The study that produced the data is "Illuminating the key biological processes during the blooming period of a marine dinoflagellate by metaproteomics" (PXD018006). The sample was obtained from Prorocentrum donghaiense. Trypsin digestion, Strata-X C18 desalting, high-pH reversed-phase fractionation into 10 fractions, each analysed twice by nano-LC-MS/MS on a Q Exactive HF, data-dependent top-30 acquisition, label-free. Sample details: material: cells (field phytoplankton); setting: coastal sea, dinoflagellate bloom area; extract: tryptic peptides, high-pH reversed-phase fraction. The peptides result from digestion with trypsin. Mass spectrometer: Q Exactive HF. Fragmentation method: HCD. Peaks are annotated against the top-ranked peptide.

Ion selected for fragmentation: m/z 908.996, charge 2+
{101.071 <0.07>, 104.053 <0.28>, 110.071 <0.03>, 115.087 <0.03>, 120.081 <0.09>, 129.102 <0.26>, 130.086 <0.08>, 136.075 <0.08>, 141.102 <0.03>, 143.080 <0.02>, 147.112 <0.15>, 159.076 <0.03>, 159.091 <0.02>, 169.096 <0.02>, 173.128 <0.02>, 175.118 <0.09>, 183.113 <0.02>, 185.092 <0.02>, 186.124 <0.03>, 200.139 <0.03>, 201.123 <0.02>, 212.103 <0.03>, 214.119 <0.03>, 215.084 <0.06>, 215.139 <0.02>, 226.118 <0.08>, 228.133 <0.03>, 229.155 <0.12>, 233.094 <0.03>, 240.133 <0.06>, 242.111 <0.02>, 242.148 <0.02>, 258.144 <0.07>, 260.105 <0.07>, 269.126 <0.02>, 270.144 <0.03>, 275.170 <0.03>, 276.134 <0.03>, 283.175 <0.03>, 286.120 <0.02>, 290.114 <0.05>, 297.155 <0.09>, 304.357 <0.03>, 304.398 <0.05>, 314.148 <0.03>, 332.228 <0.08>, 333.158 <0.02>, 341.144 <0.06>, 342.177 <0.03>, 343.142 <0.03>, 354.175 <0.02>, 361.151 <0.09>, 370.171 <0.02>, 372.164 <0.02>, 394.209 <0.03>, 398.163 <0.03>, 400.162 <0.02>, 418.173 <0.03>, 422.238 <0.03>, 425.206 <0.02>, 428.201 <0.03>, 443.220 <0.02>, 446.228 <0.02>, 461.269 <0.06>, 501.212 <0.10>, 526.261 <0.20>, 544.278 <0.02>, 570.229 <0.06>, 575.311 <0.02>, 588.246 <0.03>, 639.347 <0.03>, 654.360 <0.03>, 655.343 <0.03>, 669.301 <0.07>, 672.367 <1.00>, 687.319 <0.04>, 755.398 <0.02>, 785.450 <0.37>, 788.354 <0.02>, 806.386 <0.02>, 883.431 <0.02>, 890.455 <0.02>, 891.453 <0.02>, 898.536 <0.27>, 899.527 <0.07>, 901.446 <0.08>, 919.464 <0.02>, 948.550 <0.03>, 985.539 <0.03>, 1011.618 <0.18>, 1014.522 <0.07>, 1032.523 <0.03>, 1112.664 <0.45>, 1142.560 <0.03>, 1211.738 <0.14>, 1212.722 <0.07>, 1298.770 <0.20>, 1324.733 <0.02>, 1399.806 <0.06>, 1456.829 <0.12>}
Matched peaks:
101.071: a2+
104.053: immonium M
129.102: y1-H2O+
130.086: y1-NH3+
147.112: y1+
159.076: int(TG)
173.128: int(VT-CO)
183.113: int(VT-H2O)
186.124: int(GK)
201.123: int(VT)
212.103: int(PN)
215.084: int(MT-H2O)
215.139: int(TL)
233.094: int(MT)
260.105: b3+
290.114: int(GMT)
332.228: y3+
333.158: a4+
341.144: int(PNE)
343.142: b4-H2O+
361.151: b4+
398.163: int(PNEG)
400.162: b5-H2O+
418.173: b5+
461.269: y4+
501.212: b6-H2O+
526.261: int(PNEGK)
575.311: y5+
588.246: b7-H2O+
654.360: y6-H2O+
655.343: y6-NH3+
672.367: y6+
687.319: b8-H2O+
785.450: y7+
788.354: b9-H2O+
806.386: b9+
891.453: a10+
898.536: y8+
901.446: b10-H2O+
919.464: b10+
1011.618: y9+
1014.522: b11-H2O+
1032.523: b11+
1112.664: y10+
1211.738: y11+
1298.770: y12+
1399.806: y13+
1456.829: y14+
Suggested sequence: AGMTGTSVTLLLPNEGKK
Estimated probability: 99%
Chemical formula: C78H137N21O26S
Theoretical neutral mass: 1815.9764 Da
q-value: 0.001
Protein: RNA helicase (PCOR1329_LOCUS23537, A0ABN9RTA6)
Precursor neutral mass: 1815.977 Da
Order not fixed by the main ion series: A1-M3, G16-K17